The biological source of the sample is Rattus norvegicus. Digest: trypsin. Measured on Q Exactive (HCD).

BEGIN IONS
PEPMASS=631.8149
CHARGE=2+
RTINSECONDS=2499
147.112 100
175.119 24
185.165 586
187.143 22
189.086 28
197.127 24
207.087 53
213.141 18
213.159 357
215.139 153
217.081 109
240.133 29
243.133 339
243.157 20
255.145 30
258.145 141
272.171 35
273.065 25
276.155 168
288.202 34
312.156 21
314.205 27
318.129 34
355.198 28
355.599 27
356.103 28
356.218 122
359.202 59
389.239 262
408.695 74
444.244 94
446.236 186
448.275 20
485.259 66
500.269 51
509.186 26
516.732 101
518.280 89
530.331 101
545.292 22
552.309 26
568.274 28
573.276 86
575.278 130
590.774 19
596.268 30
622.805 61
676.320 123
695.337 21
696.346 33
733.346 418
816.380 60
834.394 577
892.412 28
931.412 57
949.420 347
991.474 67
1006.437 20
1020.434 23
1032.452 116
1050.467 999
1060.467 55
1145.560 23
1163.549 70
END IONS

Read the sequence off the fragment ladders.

The neutral mass calculated from the precursor m/z 631.8149 and charge 2+ is 1261.615 Da.

y series, read from the C-terminus, starting from water plus a proton (19.018):
y1 175.119: +156.101 = R
y2 272.171: +97.052 = P
y3 359.202: +87.031 = S
y4 446.236: +87.034 = S
y5 575.278: +129.042 = E
y6 676.320: +101.042 = T
y7 733.346: +57.026 = G
y8 834.394: +101.048 = T
y9 949.420: +115.026 = D
y10 1050.467: +101.047 = T
y11 1163.549: +113.082 = L/I
Final y -> MH+: 99.07 = V

The b ladder begins at 1.007 (a proton) and is read from the N-terminus:
b2 213.159: +212.152 = a gap consistent with L/I + V
b3 314.205: +101.046 = T

The assignment is VLTDTGTESSPR, and calculation gives its mass as 1261.615 Da. The ladders do not distinguish L from I.

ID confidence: almost certain
Labelled peaks: 1050.467 y10 | 185.165 a2 | 834.394 y8 | 733.346 y7 | 213.159 b2 | 949.420 y9 | 446.236 y4 | 215.139 LT internal | 575.278 y5 | 676.320 y6 | 1032.452 y10-H2O | 217.081 TD internal | 516.732 y10-H2O 2+ | 573.276 y11-H2O 2+ | 408.695 y8-H2O 2+ | 1163.549 y11 | 622.805 prec-H2O 2+ | 816.380 y8-H2O | 359.202 y3 | 931.412 y9-H2O | 272.171 y2 | 318.129 TDT internal | 255.145 y2-NH3 | 189.086 TD-CO internal | 314.205 b3 | 175.119 y1 | 197.127 LT-H2O internal | 187.143 LT-CO internal